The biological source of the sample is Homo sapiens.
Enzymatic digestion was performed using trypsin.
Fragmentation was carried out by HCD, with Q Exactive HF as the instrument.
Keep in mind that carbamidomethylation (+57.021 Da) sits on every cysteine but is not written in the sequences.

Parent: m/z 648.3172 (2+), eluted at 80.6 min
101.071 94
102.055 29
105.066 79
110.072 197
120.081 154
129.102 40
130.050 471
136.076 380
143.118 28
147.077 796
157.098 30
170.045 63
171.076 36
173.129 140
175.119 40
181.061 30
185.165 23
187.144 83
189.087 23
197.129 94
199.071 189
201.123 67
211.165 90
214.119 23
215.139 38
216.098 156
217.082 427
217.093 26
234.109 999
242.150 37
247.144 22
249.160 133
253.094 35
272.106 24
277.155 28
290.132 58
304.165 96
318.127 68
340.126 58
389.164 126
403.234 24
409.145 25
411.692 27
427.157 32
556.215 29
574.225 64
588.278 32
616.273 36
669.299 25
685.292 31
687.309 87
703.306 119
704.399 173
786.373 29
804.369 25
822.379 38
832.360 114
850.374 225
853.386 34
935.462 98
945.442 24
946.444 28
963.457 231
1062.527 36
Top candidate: YLSDHSFLVSQ
Match probability: 98%
Modifications: none
Chemical formula: C59H86N14O19
Matched intensity: 73%
Bond coverage: 7 of 10
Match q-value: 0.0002
Protein match: von Willebrand factor (VWF, P04275)
Residues: 1584-1594
Measured neutral mass: 1294.620 Da
Specificity: one end was not made by the enzyme
Residues the ladder does not order: Y1-L2, S3-H5
Peaks accounted for: y1 147.077, y2 234.109, b2 277.155, b5 616.273, b6 703.306, b7 850.374, b8 963.457, b9 1062.527, y1-NH3 130.050, y2-H2O 216.098, y2-NH3 217.082, b6-H2O 685.292, b7-H2O 832.360, b8-H2O 945.442, a2 249.160, a5 588.278, a7 822.379, a8 935.462, LS-CO internal 173.129, LS internal 201.123, DH internal 253.094, SDH internal 340.126, SDHS internal 427.157, immonium Q 101.071, immonium H 110.072, immonium F 120.081, immonium Y 136.076, b8-H2O isotope 946.444